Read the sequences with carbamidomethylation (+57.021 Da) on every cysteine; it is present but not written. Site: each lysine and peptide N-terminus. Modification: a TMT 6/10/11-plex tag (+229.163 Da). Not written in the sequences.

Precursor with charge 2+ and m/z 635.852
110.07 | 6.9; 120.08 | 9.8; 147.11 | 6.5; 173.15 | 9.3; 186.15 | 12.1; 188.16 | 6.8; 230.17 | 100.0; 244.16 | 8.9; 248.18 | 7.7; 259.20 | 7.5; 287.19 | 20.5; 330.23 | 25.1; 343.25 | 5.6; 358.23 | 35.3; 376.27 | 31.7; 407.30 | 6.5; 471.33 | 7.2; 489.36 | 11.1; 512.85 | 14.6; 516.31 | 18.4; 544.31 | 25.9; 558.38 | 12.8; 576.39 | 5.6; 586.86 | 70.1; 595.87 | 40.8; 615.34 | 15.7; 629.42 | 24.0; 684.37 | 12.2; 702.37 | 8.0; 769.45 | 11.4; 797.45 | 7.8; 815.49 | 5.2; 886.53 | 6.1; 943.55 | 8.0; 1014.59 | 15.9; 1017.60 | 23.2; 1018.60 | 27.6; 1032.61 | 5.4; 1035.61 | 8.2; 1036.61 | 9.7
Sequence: GAWAS[Phospho]LK [very strong]
Formula: C50[13C]8H94N11[15N]2O16P; Calculated monoisotopic mass: 1269.6888 Da; Protein: A-kinase anchor protein 5 (AKAP5, P24588); Location: 77-83; Order not shown by the fragments: none
Matched peaks: 230.17 (whole tag), 586.86 (precursor-H3PO4++), 358.23 (b2+), 376.27 (y1+), 544.31 (b3+), 330.23 (a2+), 629.42 (y4-H3PO4+), 287.19 (b1+), 516.31 (a3+), 615.34 (b4+), 558.38 (y3-H3PO4+), 684.37 (b5-H3PO4+), 489.36 (y2+), 797.45 (b6-H3PO4+), 259.20 (a1+), 886.53 (y6-H3PO4+), 815.49 (y5-H3PO4+)

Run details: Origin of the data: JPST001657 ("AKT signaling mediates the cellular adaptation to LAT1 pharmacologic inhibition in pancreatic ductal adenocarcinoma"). Sample: Homo sapiens. Cleavage enzyme: trypsin. Mass spectrometer: Q Exactive.